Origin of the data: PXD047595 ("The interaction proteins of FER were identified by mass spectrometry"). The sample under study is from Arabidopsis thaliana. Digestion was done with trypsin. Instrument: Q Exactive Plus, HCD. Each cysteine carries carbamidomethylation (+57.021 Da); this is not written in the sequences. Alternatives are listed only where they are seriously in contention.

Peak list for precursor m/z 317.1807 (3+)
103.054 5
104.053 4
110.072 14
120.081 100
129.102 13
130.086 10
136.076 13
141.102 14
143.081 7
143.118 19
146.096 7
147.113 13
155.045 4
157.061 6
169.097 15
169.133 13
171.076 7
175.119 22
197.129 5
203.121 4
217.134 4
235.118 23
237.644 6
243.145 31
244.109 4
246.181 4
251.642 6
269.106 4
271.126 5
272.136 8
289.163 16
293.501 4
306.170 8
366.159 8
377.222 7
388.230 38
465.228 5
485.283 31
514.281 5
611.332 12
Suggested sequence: APAVPHMVK (confidence 0.99)
Formula: C43H72N12O10S
Calculated mass: 948.5215 Da
Precursor error: -1.3 ppm
Cleavages seen: 7 of 8
Precursor neutral mass: 948.520 Da
Stretches of unproven order: A3-V4
Ions assigned:
147.113	y1
246.181	y2
377.222	y3
514.281	y4
611.332	y5
306.170	y5++
293.501	y8+++
169.097	b2
129.102	y1-H2O
130.086	y1-NH3
141.102	a2
366.159	internal PHM
465.228	internal VPHM
104.053	M immonium
110.072	H immonium